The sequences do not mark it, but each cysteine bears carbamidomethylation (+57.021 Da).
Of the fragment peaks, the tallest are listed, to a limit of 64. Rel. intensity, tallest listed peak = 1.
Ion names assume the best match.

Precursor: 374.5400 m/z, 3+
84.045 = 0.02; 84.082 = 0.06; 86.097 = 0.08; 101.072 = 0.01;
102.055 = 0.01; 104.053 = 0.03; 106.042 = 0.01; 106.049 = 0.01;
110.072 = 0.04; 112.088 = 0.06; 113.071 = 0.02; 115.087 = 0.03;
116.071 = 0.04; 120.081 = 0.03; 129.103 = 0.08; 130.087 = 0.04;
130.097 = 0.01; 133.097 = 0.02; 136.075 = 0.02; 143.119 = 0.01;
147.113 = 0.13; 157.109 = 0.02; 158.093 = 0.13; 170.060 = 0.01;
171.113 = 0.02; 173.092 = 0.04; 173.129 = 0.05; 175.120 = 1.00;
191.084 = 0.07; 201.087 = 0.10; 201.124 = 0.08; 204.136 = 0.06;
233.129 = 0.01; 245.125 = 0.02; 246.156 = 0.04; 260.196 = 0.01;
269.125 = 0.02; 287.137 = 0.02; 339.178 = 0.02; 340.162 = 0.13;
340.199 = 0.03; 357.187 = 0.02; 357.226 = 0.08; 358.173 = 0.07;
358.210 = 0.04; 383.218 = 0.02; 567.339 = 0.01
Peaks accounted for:
- 175.120: y1 +R
- 246.156: y2 +A
- 383.218: y3 +H
- 567.339: y5 +AL
- 157.109: y1-18
- 158.093: y1-17
- 201.124: a2
- 173.092: int(TA)
- 84.045: immonium E-18
- 86.097: immonium L/I
- 101.072: immonium Q
- 102.055: immonium E
- 110.072: immonium H
- 112.088: immonium R-17
Best candidate: VEQPTALHAR, probability 90%
Precursor error: -0.7 ppm | Explained intensity: 54% | Organism: Streptomyces rimosus | Stretches of unproven order: V1-T5, A6-L7

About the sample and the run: This one is from Streptomyces rimosus subsp. rimosus. Sample conditions: material: cells. Proteins were digested with trypsin. The experiment used Q Exactive HF as its mass spectrometer. Fragments with a clear isotope pattern were recalculated as singly charged ions.